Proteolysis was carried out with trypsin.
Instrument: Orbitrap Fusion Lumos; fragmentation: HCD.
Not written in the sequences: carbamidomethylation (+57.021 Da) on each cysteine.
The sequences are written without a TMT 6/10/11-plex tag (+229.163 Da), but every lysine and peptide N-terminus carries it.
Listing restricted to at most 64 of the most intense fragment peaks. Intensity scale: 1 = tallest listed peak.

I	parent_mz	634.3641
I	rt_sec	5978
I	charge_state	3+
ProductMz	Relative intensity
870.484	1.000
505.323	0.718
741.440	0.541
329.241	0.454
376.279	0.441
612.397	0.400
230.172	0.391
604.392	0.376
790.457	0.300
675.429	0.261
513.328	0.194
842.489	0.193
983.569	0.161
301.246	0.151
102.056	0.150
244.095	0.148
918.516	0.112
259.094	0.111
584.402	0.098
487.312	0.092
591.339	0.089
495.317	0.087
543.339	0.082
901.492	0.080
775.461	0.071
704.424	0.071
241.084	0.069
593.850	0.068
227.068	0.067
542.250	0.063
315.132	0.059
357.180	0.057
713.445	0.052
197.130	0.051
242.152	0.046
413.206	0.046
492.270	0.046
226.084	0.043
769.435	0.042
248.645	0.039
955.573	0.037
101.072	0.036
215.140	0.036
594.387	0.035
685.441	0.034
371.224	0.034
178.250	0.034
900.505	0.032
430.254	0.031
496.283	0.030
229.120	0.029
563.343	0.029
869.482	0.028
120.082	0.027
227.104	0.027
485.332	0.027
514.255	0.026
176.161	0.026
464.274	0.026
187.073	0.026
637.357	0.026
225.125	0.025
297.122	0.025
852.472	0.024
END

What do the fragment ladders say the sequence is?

Given a precursor m/z of 634.3641 and a charge of 3+, the neutral mass equals 1900.070 Da.

In the y series, reading runs from the C-terminus and begins at water plus a proton (19.018):
y1 376.279: +357.261 = K(+229.16)
y2 505.323: +129.044 = E
y3 604.392: +99.069 = V
y4 675.429: +71.037 = A
y5 790.457: +115.028 = D
y6 918.516: +128.059 = Q
What remains between the final y ion and the whole peptide (MH+)? 982.56 = an unassigned stretch

b ions in order from the N-terminus, measured from a proton (1.007):
b1 329.241: +328.234 = V with the terminal +229.16
b3 513.328: +184.087 = a gap that may be P + S (this step gives no order)
b4 612.397: +99.069 = V
b5 741.440: +129.043 = E
b6 870.484: +129.044 = E
b7 983.569: +113.085 = L/I

Putting the steps together: V{184.087}VEELQDAVEK. This is not a full sequence. L = Leu or Ile.

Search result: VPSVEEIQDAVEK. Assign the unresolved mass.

PS weighs 184.085, for the gap of 184.087.
The whole peptide comes to 1900.056 Da, against 1900.070 measured.

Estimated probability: 0.99
Fragment annotation: immonium Q 101.072, immonium E 102.056, internal-DA 187.073, internal-VE 229.120, intact tag 230.172, internal-EE-H2O 241.084, internal-IQ 242.152, internal-QD 244.095, internal-EE 259.094, a_1 301.246, internal-QDA 315.132, b_1 329.241, internal-IQD 357.180, y_1 376.279, internal-PSVE 413.206, a_3 485.332, y_2-H2O 487.312, b_3-H2O 495.317, y_2 505.323, b_3 513.328, internal-PSVEE 542.250, a_4 584.402, b_4-H2O 594.387, y_3 604.392, b_4 612.397, y_4 675.429, a_5 713.445, b_5 741.440, y_5 790.457, a_6 842.489, b_6-H2O 852.472, b_6 870.484, y_6-H2O 900.505, y_6-NH3 901.492, y_6 918.516, a_7 955.573, b_7 983.569